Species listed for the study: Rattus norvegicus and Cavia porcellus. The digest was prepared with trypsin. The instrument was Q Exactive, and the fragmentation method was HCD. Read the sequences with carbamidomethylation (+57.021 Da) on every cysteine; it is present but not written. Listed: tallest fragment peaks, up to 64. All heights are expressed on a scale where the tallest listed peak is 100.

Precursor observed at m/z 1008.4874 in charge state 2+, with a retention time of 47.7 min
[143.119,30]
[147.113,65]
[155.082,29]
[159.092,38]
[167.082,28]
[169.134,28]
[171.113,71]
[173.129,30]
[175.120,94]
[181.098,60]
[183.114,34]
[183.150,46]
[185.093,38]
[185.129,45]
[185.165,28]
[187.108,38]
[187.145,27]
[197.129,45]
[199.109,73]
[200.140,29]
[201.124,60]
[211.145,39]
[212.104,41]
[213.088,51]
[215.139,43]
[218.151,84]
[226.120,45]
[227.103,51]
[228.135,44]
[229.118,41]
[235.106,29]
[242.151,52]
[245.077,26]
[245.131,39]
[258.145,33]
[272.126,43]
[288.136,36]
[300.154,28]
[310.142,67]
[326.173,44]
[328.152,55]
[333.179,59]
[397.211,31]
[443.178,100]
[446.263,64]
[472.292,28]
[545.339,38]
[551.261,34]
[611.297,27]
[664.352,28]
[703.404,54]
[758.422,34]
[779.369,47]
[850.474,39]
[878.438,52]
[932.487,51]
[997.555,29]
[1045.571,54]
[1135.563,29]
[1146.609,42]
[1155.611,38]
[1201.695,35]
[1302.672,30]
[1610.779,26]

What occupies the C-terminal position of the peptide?
K (lysine).

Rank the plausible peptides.
- VGDPTEDFGTFFSAVIDAK, 0.99

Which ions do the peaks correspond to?
int. DPTE 443.178 | y2 218.151 | int. PTE-H2O 310.142 | y1 147.113 | y4 446.263 | y2-NH3 201.124 | y3 333.179 | int. PTE 328.152 | y7 703.404 | b3 272.126 | y8 850.474 | y11 1155.611 | y5 545.339 | int. SAV 258.145 | y12 1302.672 | y2-H2O 200.140